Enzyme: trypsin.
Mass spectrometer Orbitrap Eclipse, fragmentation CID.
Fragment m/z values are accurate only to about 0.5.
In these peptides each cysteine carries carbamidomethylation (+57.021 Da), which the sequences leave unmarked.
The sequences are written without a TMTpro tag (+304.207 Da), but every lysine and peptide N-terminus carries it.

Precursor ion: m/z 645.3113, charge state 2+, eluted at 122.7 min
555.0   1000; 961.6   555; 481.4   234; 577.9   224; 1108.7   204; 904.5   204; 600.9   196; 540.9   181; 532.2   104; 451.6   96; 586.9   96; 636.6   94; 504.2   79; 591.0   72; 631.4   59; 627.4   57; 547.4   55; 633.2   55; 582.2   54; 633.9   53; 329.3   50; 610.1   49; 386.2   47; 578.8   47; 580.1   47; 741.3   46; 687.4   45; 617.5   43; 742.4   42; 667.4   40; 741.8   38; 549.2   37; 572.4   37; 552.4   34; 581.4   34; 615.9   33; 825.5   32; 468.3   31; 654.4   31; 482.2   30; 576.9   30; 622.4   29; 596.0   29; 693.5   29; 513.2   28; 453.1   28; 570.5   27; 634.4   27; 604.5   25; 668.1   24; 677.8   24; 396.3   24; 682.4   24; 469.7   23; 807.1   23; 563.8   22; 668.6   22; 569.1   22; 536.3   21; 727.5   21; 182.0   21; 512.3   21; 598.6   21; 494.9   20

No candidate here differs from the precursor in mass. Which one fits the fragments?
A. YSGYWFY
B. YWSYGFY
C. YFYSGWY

B fits best. Matched b and y ions by option: 7 for A, 11 for B and 4 for C.

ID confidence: 0.99
Annotation: 329.3 y2; 386.2 y3; 549.2 y4; 468.3 b1; 654.4 b2; 904.5 b4; 961.6 b5; 1108.7 b6; 636.6 precursor-H2O++